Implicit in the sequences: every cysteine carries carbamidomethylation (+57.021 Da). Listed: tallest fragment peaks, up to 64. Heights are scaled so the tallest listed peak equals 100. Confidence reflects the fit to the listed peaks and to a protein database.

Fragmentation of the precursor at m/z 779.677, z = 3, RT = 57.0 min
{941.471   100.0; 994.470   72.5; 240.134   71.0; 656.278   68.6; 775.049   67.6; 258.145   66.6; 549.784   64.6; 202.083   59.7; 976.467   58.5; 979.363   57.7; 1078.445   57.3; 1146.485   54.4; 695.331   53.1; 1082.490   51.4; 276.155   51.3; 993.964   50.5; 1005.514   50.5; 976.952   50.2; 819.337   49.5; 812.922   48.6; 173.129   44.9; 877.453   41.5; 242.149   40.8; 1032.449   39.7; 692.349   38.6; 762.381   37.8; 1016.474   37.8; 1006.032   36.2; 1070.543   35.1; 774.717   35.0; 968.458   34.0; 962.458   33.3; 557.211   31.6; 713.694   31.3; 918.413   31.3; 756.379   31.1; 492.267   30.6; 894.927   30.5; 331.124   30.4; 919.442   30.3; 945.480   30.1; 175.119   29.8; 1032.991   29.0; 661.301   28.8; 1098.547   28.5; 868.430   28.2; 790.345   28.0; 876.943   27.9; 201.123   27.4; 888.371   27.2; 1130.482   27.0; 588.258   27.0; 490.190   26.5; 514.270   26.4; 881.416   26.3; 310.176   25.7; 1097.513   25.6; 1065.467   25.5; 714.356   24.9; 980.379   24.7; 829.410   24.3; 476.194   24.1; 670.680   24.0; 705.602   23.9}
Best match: SW(+31.99)HNVYCVINNQEM(+15.99)GFYK
P(correct): 85%
Lower-ranked matches: none
PTMs: dioxidation on W2 and oxidation on M14
Molecular formula: C103H145N27O32S2
Matched intensity: 23%
Bond coverage: 12 of 17
Neutral mass: 2336.009 Da
Peak annotations:
310.176  y2+
514.270  y4+
661.301  y5+
790.345  y6+
918.413  y7+
1032.449  y8+
1146.485  y9+
557.211  b4+
656.278  b5+
819.337  b6+
979.363  b7+
490.190  b7++
1078.445  b8+
1082.490  y9-CH4SO+

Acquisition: Species in the dataset: Homo sapiens and Mus musculus. Sample conditions: strain: hiPSC-derived induced neurons; material: induced neurons; time: 3 weeks; extract: postsynaptic density fraction. The protease here was trypsin. MS2 spectra: HCD, acquired on Q Exactive.